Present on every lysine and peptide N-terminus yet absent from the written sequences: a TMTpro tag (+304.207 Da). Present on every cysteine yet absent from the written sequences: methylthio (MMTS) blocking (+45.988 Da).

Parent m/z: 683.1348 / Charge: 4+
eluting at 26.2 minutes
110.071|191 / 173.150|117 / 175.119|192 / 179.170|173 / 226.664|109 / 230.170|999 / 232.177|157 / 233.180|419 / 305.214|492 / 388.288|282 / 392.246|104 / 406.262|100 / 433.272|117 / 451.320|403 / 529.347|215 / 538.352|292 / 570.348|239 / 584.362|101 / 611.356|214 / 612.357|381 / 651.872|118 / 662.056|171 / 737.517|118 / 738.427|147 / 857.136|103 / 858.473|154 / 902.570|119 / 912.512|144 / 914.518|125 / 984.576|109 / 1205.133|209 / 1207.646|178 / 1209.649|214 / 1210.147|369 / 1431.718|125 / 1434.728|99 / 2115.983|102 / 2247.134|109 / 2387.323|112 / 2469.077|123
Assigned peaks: 451.320 is y1 +K | 538.352 is y2 +S | 529.347 is y4++ +SK | 737.517 is b1 +K | 570.348 is b5++ | 305.214 is cleaved tag
Peptide call: KSLSDSESDDSKSK
Confidence in the match: 90%
Not ruled out: none close
Chemical formula: C91[13C]28H201N21[15N]8O41
Calculated monoisotopic mass: 2728.5237 Da
Precursor error: -5.0 ppm
Share of listed intensity explained: 21%
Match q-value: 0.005

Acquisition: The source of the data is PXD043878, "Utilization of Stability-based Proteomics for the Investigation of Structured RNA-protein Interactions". The origin of the sample is Homo sapiens. Recorded for this sample: strain: LNCaP; material: nuclear lysate. Proteins were proteolysed with trypsin. Acquired on Orbitrap Exploris 480 with HCD.